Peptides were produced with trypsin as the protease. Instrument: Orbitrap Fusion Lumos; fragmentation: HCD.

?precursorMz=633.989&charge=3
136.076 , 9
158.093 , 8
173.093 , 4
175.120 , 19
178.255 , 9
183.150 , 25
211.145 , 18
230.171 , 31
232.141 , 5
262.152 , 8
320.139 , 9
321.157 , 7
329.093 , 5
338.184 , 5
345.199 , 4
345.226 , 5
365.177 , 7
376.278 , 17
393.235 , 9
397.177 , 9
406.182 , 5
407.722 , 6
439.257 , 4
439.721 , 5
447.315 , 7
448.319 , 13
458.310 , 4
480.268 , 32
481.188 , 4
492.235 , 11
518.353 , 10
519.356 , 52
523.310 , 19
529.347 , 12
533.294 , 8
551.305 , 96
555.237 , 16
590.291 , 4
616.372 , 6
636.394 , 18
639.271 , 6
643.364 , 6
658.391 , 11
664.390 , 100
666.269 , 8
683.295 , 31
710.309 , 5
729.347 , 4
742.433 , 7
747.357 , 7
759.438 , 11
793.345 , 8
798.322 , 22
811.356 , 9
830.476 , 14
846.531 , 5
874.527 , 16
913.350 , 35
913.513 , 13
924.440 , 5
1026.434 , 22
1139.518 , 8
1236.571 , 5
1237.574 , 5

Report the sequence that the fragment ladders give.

The neutral mass calculated from the precursor m/z 633.989 and charge 3+ is 1898.945 Da.

From the C-terminus, the y series, with water plus one proton (19.018) as its origin:
y1 175.120: +156.102 = R
y2 338.184: +163.064 = Y
y4 555.237: +217.053 = tentatively C(+57.02) + G, order unknown
y5 683.295: +128.058 = Q
y6 798.322: +115.027 = D
y7 913.350: +115.028 = D
y8 1026.434: +113.084 = L/I
y9 1139.518: +113.084 = L/I
y10 1236.571: +97.053 = P
How far from the last y ion to MH+? 663.38 = an open gap

b fragments, read from the N-terminus, starting with one proton (1.007):
b1 393.235: +392.228 = Y with the terminal +229.16
b2 480.268: +87.033 = S
b3 551.305: +71.037 = A
b4 664.390: +113.085 = L/I
b6 874.527: +210.137 = tentatively L/I + P, order unknown

Sequence with mass gaps: [+229.1629]-YSALPLLDDQ<217.053>YR. L = Leu or Ile.

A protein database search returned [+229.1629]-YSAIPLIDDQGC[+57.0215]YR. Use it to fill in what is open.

217.053: GC[+57.0215], 217.052 by calculation
The whole peptide comes to 1898.940 Da, against 1898.945 measured.

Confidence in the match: 0.99
Explained peaks: 136.076 imm Y | 158.093 y1-17 | 175.120 y1 | 183.150 int IP-28 | 211.145 int IP | 230.171 whole tag | 321.157 y2-17 | 338.184 y2 | 393.235 b1 | 439.257 int PLID | 480.268 b2 | 481.188 y3-17 | 523.310 a3 | 533.294 b3-18 | 551.305 b3 | 555.237 y4 | 636.394 a4 | 664.390 b4 | 666.269 y5-17 | 683.295 y5 | 798.322 y6 | 846.531 a6 | 874.527 b6 | 913.350 y7 | 1026.434 y8 | 1139.518 y9 | 1236.571 y10 | 1237.574 y10 iso1